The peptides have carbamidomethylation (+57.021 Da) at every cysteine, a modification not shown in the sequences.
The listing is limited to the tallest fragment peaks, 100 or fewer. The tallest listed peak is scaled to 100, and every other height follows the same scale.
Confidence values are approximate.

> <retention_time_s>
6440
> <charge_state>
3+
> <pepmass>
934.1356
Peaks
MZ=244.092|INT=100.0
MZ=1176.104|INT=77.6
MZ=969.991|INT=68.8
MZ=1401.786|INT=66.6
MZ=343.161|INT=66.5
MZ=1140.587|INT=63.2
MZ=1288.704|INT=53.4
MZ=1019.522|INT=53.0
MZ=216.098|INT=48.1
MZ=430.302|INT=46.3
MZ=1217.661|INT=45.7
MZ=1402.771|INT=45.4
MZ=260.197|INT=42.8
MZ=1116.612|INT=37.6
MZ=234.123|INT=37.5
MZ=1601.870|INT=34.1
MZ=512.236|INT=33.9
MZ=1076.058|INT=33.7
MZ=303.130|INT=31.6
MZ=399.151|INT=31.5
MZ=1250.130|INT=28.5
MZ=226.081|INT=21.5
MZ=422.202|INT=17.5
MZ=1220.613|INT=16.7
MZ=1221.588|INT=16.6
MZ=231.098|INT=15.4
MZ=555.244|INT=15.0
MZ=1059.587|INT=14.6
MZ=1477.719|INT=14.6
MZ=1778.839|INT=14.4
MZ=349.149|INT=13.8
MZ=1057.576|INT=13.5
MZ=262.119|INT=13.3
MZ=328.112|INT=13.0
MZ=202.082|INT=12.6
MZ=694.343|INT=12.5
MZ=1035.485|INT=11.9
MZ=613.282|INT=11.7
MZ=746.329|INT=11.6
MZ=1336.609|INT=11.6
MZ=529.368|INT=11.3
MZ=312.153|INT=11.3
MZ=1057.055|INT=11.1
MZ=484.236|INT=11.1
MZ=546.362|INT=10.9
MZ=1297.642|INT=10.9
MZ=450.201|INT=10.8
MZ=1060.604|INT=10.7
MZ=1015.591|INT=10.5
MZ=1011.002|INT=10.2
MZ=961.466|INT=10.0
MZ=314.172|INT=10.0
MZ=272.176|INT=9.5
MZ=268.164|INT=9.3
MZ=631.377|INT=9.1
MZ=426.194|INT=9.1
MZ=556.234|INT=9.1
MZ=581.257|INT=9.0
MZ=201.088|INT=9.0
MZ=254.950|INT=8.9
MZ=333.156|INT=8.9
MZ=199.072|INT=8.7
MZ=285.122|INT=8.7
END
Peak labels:
260.197: y2
285.122: b3-H2O
303.130: b3
314.172: internal-AEL
333.156: internal-NFA
349.149: internal-SNF
422.202: a4
430.302: y4
450.201: b4
529.368: y5
746.329: b7-NH3
961.466: y18-NH3^2
969.991: y18^2
1011.002: y19-NH3^2
1019.522: y19^2
1076.058: y20^2
1140.587: y21^2
1176.104: y22^2
1297.642: y24-H2O^2
Hits:
#1 TSNFAELVCSNSFRGDSLTNAVGLLK [high]
Elemental formula: C120H194N34O41S; Calculated monoisotopic mass: 2799.3861 Da; Precursor mass error: -0.4 ppm; Backbone bonds with an ion: 9 of 25; From protein: Methylenetetrahydrofolate--tRNA-(uracil-5-)-methyltransferase TrmFO (trmFO, P05428); Protein's organism: Streptococcus mutans; Precursor neutral mass: 2799.385 Da; Order not shown by the fragments: T1-N3, C9-A21, G23-L24, L25-K26

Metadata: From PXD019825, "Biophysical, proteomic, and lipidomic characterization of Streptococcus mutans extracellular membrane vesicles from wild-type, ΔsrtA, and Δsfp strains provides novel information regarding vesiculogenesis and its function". The analysed material came from Streptococcus mutans serotype C. Conditions of this sample: material: cytoplasmic membrane; medium: Terleckyj defined medium; genotype: srtA deletion. The protease here was trypsin. Tandem mass spectra were obtained on Q Exactive HF.